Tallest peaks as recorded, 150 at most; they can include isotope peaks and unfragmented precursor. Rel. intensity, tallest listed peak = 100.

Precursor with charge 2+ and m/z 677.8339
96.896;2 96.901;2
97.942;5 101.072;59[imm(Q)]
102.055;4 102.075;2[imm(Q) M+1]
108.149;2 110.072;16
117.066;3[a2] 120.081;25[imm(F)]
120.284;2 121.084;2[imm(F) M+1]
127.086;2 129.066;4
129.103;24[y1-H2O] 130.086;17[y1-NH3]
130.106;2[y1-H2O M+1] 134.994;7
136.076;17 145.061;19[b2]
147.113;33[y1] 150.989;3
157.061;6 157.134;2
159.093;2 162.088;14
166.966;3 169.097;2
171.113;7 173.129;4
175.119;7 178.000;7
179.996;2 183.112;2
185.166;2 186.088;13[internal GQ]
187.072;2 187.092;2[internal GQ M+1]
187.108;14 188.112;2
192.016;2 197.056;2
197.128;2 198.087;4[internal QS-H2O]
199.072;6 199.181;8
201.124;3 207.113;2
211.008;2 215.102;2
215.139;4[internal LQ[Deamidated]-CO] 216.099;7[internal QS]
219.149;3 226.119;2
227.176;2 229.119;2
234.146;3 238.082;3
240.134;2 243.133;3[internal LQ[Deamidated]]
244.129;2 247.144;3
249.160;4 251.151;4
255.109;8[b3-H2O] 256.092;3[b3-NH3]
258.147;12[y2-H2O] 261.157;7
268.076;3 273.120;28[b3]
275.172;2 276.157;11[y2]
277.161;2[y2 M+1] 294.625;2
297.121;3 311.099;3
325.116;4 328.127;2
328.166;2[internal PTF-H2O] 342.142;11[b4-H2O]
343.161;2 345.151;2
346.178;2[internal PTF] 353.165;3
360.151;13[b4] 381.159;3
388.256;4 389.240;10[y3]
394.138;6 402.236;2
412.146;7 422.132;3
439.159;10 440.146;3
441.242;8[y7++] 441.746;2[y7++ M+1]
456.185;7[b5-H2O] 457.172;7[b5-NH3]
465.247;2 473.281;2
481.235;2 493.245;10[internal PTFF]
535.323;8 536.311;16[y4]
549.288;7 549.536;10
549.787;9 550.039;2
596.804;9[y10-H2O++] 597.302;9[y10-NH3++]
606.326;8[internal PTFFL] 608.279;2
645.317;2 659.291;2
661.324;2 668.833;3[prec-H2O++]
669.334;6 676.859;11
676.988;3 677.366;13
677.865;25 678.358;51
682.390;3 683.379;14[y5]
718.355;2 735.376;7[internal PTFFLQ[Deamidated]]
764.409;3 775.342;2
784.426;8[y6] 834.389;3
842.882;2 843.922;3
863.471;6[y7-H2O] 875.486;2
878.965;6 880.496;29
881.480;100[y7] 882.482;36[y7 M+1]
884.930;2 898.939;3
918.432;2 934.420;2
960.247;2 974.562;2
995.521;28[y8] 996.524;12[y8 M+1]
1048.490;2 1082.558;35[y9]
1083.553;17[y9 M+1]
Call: SGQSNPTFFLQ[Deamidated]K
Match probability: 0.99
Runners-up: -
Modified residues: deamidation on Q11
Calculated monoisotopic mass: 1353.6565 Da
Mass error: -2.4 ppm
Intensity explained: 57%
Bonds covered: 10 of 11
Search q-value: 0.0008

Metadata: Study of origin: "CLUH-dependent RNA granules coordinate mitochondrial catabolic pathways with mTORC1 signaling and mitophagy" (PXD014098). Origin (species): Mus musculus. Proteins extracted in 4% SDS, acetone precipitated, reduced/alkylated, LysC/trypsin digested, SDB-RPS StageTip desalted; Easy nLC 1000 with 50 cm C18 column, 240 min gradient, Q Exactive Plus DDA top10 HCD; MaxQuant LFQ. Conditions of this sample: material: primary hepatocytes; genotype: liver-specific Cluh knockout. The proteins underwent trypsin digestion. Which fragmentation method? HCD.